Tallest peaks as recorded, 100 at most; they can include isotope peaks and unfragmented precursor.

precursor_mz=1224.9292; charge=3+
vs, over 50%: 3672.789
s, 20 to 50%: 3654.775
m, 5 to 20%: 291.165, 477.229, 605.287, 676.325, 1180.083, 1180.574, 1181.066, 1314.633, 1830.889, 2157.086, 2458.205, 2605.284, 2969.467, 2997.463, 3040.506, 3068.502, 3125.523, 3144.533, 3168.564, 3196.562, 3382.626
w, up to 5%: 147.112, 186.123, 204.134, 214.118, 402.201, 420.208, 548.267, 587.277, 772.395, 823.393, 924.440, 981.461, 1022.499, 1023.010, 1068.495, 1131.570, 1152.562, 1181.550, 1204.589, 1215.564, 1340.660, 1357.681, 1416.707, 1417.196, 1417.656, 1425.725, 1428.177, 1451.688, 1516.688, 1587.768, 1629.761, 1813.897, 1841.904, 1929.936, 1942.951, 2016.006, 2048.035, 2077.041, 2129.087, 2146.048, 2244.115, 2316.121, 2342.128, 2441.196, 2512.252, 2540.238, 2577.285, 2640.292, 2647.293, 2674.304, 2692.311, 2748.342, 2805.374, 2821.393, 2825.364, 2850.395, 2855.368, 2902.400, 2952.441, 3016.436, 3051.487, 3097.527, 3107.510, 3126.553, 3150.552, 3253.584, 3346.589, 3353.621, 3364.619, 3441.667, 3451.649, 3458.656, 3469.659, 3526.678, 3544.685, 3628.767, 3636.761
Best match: NVLSDSRPASSSRPGASTATTISDVFSGTFAGAGESGK [99%]
PTMs: none
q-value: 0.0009
Observed mass: 3671.766 Da
Residues whose order the peaks leave open: N1-V2, S4-D5, S6-R7, P8-R13, P14-A19
Marked peaks:
- y1, 147.112
- y2, 204.134
- y3, 291.165
- y4, 420.208
- y5, 477.229
- y6, 548.267
- y7, 605.287
- y8, 676.325
- y9, 823.393
- y10, 924.440
- y11, 981.461
- y12, 1068.495
- y13, 1215.564
- y14, 1314.633
- y16, 1516.688
- y17, 1629.761
- y25, 2316.121
- y33, 3144.533
- y35, 3346.589
- b2, 214.118
- b7, 772.395
- b13, 1357.681
- b19, 1841.904
- b20, 1942.951
- b21(2+), 1022.499
- b22, 2157.086
- b23, 2244.115
- b24(2+), 1180.083
- b25, 2458.205
- b26, 2605.284
- b27, 2692.311
- b29, 2850.395
- b30, 2997.463
- b31, 3068.502
- b32, 3125.523
- b33, 3196.562
- b34, 3253.584
- b35, 3382.626
- b36, 3469.659
- b37, 3526.678
- y4-H2O, 402.201
- y7-H2O, 587.277
- y36-H2O, 3441.667
- b13-NH3, 1340.660
- b24-NH3, 2342.128
- b25-NH3, 2441.196
- b27-H2O, 2674.304
- b29-H2O(2+), 1416.707
- b31-NH3, 3051.487
- b32-H2O, 3107.510
- b35-H2O, 3364.619
- b36-H2O, 3451.649
- a2, 186.123
- a22, 2129.087
- a26, 2577.285
- a30, 2969.467
- a31, 3040.506
- a32, 3097.527
- a33, 3168.564
- parent, 3672.789

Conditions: Sampled organism(s): Cricetulus griseus. Experimental condition: strain: CHO cells; material: cells; extract: membrane fraction. Proteins were digested with trypsin. Which instrument? Q Exactive HF. Fragment m/z values are singly charged equivalents where a charge could be assigned, and as recorded otherwise.